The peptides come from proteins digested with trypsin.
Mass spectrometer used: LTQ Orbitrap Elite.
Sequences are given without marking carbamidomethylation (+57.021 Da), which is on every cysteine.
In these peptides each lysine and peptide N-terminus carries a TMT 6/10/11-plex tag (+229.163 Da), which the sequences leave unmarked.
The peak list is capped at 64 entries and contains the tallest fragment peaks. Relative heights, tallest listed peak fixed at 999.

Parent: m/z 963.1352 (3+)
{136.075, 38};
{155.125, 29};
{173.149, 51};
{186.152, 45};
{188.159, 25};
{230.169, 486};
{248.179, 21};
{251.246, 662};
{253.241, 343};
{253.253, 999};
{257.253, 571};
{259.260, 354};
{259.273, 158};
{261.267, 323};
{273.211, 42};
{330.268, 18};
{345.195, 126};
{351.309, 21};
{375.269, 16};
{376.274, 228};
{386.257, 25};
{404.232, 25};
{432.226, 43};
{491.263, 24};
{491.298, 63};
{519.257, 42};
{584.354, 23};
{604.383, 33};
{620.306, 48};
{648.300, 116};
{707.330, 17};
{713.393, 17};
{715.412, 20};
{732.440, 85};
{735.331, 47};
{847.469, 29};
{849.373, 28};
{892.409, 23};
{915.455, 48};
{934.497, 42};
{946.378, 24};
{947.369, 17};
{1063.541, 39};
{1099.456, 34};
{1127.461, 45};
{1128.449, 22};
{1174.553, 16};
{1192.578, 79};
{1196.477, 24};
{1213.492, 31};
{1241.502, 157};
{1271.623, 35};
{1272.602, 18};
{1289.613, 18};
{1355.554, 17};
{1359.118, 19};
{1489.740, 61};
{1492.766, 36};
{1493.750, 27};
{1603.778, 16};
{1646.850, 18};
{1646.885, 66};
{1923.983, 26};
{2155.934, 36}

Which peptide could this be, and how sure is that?
1) DSSESNDYNPKEESDQIDK (confidence 99%)

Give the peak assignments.
y1+ (376.274), y2+ (491.298), y3+ (604.383), y4+ (732.440), y5+ (847.469), y6+ (934.497), y7+ (1063.541), y8+ (1192.578), y10+ (1646.885), y12+ (1923.983), b1+ (345.195), b2+ (432.226), b3+ (519.257), b4+ (648.300), b5+ (735.331), b6+ (849.373), b8+ (1127.461), b9+ (1241.502), b15+ (2155.934), y4-NH3+ (715.412), b7-NH3+ (947.369), a2+ (404.232), a3+ (491.263), a4+ (620.306), internal-PKE (584.354), internal-PKEE (713.393), internal-PKEESD (915.455), imm(Y) (136.075), tag ion (230.169)

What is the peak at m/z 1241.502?
Ion b9+ is the peak at m/z 1241.502: the first 9 residues (DSSESNDYN), charge 1+.

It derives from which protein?
Rieske domain-containing protein (MGAL_10B086507, A0A8B6CDT6), residues 129 to 147.

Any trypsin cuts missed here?
It contains 1, located after K11.